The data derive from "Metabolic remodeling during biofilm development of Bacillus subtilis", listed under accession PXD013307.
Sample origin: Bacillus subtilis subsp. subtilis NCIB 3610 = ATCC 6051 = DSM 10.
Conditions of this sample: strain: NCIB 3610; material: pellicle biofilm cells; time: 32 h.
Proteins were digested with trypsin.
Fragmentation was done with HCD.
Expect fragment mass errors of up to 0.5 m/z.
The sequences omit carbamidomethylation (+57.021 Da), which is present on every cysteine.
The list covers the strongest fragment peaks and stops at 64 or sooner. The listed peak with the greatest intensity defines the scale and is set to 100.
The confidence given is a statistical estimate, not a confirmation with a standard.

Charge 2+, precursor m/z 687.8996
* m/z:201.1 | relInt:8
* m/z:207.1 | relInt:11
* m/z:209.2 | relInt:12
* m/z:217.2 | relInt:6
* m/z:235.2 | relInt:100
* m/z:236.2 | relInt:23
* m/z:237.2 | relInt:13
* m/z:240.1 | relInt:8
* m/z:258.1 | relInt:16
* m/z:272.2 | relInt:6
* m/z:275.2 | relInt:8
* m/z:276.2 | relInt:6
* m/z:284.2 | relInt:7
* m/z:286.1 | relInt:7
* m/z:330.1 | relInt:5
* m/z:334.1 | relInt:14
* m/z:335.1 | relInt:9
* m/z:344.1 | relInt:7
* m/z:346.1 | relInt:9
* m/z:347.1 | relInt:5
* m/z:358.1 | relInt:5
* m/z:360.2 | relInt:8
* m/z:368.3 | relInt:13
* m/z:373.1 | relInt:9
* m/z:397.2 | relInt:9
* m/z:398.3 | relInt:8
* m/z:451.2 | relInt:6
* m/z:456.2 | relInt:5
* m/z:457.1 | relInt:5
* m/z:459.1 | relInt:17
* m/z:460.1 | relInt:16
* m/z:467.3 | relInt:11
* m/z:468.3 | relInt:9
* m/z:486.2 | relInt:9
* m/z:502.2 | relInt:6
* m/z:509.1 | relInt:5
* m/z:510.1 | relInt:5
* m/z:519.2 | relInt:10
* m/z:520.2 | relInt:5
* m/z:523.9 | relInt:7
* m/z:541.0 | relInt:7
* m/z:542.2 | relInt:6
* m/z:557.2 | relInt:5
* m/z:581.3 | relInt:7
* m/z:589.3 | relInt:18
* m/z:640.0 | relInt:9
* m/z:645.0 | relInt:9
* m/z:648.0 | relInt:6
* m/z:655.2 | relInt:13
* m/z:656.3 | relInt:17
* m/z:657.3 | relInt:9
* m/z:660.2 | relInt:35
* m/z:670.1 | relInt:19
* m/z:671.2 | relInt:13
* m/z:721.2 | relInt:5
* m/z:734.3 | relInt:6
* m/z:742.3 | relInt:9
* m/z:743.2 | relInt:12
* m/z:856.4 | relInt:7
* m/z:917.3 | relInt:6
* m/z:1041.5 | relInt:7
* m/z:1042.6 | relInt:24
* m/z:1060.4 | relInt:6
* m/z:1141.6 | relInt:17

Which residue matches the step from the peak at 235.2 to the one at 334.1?
Delta = 98.9; match: valine (V) (residue mass 99.1).

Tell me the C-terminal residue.
Lysine, symbol K.

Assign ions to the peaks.
| m/z | ion |
|---|---|
| 275.2 | y2 +QK |
| 346.1 | y3 +A |
| 459.1 | y4 +L |
| 655.2 | y6 +PV |
| 742.3 | y7 +S |
| 1041.5 | y9 +WL |
| 235.2 | b2 +PH |
| 334.1 | b3 +V |
| 502.2 | b4-H2O |
| 207.1 | a2 |

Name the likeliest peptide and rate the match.
PHVWLSPVLAQK
Certainty: confident, 99%
Competing matches: none found

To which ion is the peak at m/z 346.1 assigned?
That peak, m/z 346.1, is y3: the last 3 residues (AQK), charge 1+.

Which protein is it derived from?
High-affinity zinc uptake system protein ZnuA (znuA, O34966), residues 147 to 158.

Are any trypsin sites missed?
No, none.